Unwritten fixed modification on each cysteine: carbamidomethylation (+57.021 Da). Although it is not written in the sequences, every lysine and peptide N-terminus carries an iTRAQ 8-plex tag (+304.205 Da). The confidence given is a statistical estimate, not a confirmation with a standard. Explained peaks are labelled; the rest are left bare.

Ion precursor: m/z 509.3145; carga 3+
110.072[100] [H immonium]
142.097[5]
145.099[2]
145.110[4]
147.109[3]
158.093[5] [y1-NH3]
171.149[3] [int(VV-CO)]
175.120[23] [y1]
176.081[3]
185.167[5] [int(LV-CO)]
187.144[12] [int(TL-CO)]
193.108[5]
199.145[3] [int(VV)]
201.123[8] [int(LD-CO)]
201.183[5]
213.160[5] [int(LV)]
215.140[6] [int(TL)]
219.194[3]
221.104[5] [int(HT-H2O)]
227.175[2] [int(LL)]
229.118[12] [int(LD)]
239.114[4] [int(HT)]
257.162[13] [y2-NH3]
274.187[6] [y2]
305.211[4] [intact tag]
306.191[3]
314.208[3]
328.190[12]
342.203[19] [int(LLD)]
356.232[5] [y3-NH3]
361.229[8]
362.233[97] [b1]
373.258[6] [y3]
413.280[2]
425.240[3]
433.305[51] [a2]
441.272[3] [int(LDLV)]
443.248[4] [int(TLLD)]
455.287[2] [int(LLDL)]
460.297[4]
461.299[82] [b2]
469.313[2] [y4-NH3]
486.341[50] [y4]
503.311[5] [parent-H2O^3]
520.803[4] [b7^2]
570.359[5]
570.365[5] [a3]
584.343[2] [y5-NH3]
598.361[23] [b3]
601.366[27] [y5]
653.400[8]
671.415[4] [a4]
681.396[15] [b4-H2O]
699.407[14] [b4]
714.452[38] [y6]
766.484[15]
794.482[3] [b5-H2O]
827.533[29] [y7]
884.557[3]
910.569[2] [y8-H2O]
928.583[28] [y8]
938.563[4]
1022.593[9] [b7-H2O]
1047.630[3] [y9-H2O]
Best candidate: GVHTLLDLVVR, 99%
Modified residues: only the fixed ones
Formula: C62[13C]7H120N19[15N]O18
Theoretical neutral mass: 1524.9295 Da
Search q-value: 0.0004
Species: Mus musculus
Measured neutral mass: 1524.922 Da
Residues the ladder does not order: none

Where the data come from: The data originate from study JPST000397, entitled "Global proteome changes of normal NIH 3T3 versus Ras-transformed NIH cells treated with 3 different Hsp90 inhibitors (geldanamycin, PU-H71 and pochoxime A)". The sample originates from Mus musculus. Sample details: material: cultured fibroblast cells; time: 24 h treatment; medium: DMEM with 10% fetal bovine serum; mixed in run: normal NIH-3T3 and Ras-transformed NIH-3T3 cells treated with vehicle (DMSO), geldanamycin, PU-H71 or pochoxime A. Digested with trypsin. The mass spectrometer used for acquisition was TripleTOF 5600.